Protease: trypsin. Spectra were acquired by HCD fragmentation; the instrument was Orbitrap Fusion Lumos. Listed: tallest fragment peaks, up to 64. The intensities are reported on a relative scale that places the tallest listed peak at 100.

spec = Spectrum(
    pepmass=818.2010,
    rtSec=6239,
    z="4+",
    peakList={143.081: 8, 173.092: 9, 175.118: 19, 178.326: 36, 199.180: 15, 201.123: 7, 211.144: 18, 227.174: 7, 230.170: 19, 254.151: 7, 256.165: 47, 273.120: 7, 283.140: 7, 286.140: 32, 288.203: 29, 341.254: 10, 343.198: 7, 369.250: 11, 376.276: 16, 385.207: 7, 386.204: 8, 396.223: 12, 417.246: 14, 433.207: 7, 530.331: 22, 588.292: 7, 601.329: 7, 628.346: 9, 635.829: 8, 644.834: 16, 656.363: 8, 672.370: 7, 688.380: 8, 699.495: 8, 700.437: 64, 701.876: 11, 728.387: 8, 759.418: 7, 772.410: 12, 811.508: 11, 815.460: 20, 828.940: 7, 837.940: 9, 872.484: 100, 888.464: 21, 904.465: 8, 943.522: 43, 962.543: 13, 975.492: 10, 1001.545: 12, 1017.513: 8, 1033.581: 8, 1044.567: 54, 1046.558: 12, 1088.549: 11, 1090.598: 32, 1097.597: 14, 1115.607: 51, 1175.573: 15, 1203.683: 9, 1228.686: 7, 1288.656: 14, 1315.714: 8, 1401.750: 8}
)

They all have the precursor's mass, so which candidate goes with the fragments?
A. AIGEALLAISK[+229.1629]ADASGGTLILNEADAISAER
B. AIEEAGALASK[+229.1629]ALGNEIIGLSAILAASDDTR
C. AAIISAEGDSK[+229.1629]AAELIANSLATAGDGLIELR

C (AAIISAEGDSK[+229.1629]AAELIANSLATAGDGLIELR).

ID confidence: confident
Peaks accounted for:
175.118 y1
288.203 y2
417.246 y3
530.331 y4
700.437 y6
815.460 y7
872.484 y8
943.522 y9
1044.567 y10
1115.607 y11
1228.686 y12
1315.714 y13
143.081 b2
256.165 b3
369.250 b4
656.363 b7
672.370 b12++
772.410 b14++
1097.597 y11-H2O
628.346 b11-NH3++
341.254 a4
1090.598 precursor+++
173.092 internal AT
199.180 internal II-CO
201.123 internal IS
227.174 internal II
273.120 internal ANS
286.140 internal DGL
385.207 internal AAEL
386.204 internal IANS
230.170 intact tag